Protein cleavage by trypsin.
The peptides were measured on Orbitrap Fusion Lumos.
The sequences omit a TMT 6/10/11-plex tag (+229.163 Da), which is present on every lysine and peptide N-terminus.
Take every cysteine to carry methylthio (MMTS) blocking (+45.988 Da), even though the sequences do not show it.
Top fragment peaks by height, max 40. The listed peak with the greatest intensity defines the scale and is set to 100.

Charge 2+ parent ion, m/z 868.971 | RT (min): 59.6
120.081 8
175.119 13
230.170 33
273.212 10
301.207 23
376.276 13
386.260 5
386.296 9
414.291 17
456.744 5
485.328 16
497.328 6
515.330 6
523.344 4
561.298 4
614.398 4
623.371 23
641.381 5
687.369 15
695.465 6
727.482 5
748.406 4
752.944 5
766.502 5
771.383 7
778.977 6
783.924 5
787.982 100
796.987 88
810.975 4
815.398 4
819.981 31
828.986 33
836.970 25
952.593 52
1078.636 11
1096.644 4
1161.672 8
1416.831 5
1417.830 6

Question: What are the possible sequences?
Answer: ALM[+15.9949]GS[+79.9663]PQLVAAVVR
Estimated confidence: near certain, 99%

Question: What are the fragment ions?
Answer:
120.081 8 unassigned
175.119 13 y1+
230.170 33 tag ion
273.212 10 a1+
301.207 23 b1+
376.276 13 unassigned
386.260 5 unassigned
386.296 9 a2+
414.291 17 b2+
456.744 5 unassigned
485.328 16 unassigned
497.328 6 b3-CH4SO+
515.330 6 y5+
523.344 4 unassigned
561.298 4 unassigned
614.398 4 y6+
623.371 23 unassigned
641.381 5 unassigned
687.369 15 b5-H3PO4+
695.465 6 unassigned
727.482 5 y7+
748.406 4 unassigned
752.944 5 unassigned
766.502 5 unassigned
771.383 7 unassigned
778.977 6 unassigned
783.924 5 unassigned
787.982 100 unassigned
796.987 88 unassigned
810.975 4 unassigned
815.398 4 unassigned
819.981 31 prec-H3PO4++
828.986 33 unassigned
836.970 25 prec-CH4SO++
952.593 52 y9+
1078.636 11 y11-H3PO4+
1096.644 4 unassigned
1161.672 8 unassigned
1416.831 5 unassigned
1417.830 6 unassigned

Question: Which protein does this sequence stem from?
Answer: Junction plakoglobin (Jup, Q02257), residues 178 to 191.